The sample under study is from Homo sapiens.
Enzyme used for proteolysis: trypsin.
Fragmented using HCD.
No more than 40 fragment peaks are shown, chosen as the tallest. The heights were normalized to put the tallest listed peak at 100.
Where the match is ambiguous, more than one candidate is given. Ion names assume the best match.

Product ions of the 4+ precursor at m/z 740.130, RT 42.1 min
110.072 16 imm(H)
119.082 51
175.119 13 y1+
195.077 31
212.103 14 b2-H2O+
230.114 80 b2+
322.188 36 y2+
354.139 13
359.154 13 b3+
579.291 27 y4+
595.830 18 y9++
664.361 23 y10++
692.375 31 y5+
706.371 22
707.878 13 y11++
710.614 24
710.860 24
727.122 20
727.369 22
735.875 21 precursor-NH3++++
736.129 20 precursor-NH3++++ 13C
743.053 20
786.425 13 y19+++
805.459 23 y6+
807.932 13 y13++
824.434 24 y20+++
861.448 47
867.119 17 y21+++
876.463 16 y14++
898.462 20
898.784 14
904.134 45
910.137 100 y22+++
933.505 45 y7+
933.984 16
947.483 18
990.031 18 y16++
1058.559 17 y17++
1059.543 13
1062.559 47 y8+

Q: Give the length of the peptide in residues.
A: 24 residues in total.

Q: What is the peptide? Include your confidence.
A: TQEQNIQHLNHSLSHKEQLLQEFR
Confidence: almost certain

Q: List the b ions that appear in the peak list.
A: b2 and b3.

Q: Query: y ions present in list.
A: y1, y2, y4, y5, y6, y7, y8, y9, y10, y11, y13, y14, y16, y17, y19, y20, y21 and y22.